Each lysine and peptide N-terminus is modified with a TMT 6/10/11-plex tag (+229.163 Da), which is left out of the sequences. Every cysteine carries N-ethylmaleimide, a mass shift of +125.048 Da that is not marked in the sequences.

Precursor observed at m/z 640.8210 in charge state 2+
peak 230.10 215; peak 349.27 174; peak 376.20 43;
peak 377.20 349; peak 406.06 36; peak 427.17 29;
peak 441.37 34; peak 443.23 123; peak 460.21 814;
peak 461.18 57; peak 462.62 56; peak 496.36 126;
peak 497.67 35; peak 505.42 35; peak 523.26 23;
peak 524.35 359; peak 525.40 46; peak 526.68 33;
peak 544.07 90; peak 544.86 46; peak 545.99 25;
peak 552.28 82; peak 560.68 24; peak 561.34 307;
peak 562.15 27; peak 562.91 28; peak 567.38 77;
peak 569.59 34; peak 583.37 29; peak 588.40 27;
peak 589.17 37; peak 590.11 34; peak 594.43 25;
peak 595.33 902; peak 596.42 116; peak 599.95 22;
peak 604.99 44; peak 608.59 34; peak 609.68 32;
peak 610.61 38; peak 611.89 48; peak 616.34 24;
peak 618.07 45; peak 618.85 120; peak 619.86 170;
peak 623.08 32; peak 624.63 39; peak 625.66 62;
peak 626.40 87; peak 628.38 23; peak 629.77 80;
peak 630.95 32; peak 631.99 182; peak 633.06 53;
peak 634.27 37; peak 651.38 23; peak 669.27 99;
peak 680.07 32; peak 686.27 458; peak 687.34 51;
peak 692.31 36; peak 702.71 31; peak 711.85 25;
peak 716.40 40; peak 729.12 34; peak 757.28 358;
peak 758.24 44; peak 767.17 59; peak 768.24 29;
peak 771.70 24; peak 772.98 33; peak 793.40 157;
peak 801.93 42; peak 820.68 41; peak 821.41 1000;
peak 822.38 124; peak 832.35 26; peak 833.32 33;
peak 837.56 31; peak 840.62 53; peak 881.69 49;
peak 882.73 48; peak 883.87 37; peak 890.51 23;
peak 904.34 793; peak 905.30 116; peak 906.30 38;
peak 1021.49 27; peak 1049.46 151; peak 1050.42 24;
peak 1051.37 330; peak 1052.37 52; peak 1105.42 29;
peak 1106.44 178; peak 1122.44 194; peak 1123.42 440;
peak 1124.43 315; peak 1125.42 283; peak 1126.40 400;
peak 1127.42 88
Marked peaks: 349.27 = a1, 377.20 = b1, 443.23 = y3-NH3, 460.21 = y3, 461.18 = y3 M+1, 496.36 = a2, 524.35 = b2, 525.40 = b2 M+1, 567.38 = a3, 589.17 = y4, 595.33 = b3, 596.42 = b3 M+1, 631.99 = precursor-H2O++, 669.27 = y5-NH3, 686.27 = y5, 687.34 = y5 M+1, 692.31 = b4, 757.28 = y6, 758.24 = y6 M+1, 793.40 = a5, 821.41 = b5, 822.38 = b5 M+1, 904.34 = y7, 905.30 = y7 M+1, 1021.49 = a6, 1049.46 = b6, 1050.42 = b6 M+1, 1106.44 = b7
Best match: FFAPECGR
Confidence: 0.99
Molecular formula: C56[13C]4H86N13[15N]O15S | Theoretical neutral mass: 1279.6222 Da | Intensity explained: 57% | Source protein: PDZ and LIM domain protein 5 (Pdlim5, Q8CI51) | Residues: 469-476 | Residues the ladder does not order: none

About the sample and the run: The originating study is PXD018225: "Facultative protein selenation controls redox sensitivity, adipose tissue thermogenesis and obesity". Species sampled: Mus musculus. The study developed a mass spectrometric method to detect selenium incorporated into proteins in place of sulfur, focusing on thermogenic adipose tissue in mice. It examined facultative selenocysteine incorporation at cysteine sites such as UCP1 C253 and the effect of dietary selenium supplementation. The enzyme used for digestion was trypsin. Instrument: LTQ Orbitrap Velos (fragmentation by CID). Fragment m/z values are accurate only to about 0.5.